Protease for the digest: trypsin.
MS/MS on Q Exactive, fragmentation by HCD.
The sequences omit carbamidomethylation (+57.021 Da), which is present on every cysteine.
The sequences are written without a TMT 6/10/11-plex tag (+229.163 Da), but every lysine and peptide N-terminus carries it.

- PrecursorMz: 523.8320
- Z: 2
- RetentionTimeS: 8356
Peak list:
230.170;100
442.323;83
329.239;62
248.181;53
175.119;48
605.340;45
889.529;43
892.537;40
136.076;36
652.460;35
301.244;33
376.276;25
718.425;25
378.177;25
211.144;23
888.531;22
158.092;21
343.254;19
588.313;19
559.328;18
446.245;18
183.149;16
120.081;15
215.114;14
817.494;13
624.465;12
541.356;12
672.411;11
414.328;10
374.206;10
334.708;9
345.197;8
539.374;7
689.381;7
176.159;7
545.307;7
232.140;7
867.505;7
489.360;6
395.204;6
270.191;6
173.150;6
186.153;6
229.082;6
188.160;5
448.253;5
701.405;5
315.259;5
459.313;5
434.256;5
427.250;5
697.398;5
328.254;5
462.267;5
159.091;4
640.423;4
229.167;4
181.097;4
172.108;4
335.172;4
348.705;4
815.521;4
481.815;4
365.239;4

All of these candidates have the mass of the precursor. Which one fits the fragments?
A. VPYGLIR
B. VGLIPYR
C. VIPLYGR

The answer is C, VIPLYGR.

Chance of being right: 99%
Fragment matches: 175.12 = y1 | 232.14 = y2 | 395.20 = y3 | 605.34 = y5 | 718.43 = y6 | 329.24 = b1 | 442.32 = b2 | 539.37 = b3 | 652.46 = b4 | 815.52 = b5 | 158.09 = y1-NH3 | 215.11 = y2-NH3 | 378.18 = y3-NH3 | 588.31 = y5-NH3 | 301.24 = a1 | 414.33 = a2 | 624.47 = a4 | 183.15 = IP-CO internal | 211.14 = IP internal | 374.21 = PLY internal | 136.08 = immonium Y | 230.17 = intact tag